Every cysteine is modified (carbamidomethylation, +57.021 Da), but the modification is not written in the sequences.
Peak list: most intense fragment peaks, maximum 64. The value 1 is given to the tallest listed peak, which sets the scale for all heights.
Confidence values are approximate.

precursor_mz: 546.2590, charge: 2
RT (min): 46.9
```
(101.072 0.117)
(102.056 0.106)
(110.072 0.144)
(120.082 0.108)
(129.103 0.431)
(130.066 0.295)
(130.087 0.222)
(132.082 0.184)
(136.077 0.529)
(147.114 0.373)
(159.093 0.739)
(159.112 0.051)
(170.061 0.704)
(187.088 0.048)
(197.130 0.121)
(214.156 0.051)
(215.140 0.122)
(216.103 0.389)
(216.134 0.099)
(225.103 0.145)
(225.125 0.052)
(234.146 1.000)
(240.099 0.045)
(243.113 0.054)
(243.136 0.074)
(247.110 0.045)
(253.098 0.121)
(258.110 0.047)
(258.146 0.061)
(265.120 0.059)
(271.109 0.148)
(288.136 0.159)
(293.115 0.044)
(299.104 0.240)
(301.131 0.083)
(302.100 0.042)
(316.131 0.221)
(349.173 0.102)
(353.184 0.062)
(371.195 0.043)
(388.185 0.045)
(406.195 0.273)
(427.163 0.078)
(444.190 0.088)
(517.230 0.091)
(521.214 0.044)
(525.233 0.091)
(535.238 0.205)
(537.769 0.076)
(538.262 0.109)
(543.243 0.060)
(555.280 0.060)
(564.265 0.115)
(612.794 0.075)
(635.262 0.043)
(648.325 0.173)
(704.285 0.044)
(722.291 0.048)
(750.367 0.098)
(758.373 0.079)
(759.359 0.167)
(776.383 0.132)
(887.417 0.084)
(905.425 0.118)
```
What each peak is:
* 147.114 = y1 +K
* 234.146 = y2 +S
* 349.173 = y3 +N[+0.9840]
* 406.195 = y4 +G
* 535.238 = y5 +E
* 648.325 = y6 +I
* 776.383 = y7 +Q
* 905.425 = y8 +E
* 316.131 = b2 +WE
* 444.190 = b3 +Q
* 129.103 = y1-18
* 130.087 = y1-17
* 216.134 = y2-18
* 388.185 = y4-18
* 517.230 = y5-18
* 758.373 = y7-18
* 759.359 = y7-17
* 887.417 = y8-18
* 427.163 = b3-17
* 288.136 = a2
* 215.140 = internal-IE-28
* 225.125 = internal-IE-18
* 240.099 = internal-EQ-18
* 243.136 = internal-IE
* 258.110 = internal-EQ
* 302.100 = internal-EGN[+0.9840]
* 353.184 = internal-EQI-18
* 371.195 = internal-EQI
* 101.072 = imm(Q)
* 102.056 = imm(E)
* 159.093 = imm(W)
Possible peptides:
- WEQIEGN[+0.9840]SK - 99%
Modified residues: deamidation on N7
Formula: C47H70N12O18
Precursor error: +9.5 ppm
Share of listed intensity explained: 55%
Protein: Polypeptide N-acetylgalactosaminyltransferase 2 (GALNT2, Q10471)
Taxon: Homo sapiens
Observed mass: 1090.503 Da

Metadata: Material from Homo sapiens was analysed. Recorded for this sample: method: Q Exactive, LC-MS/MS. The enzyme used for digestion was trypsin. Peptide fragmentation: HCD.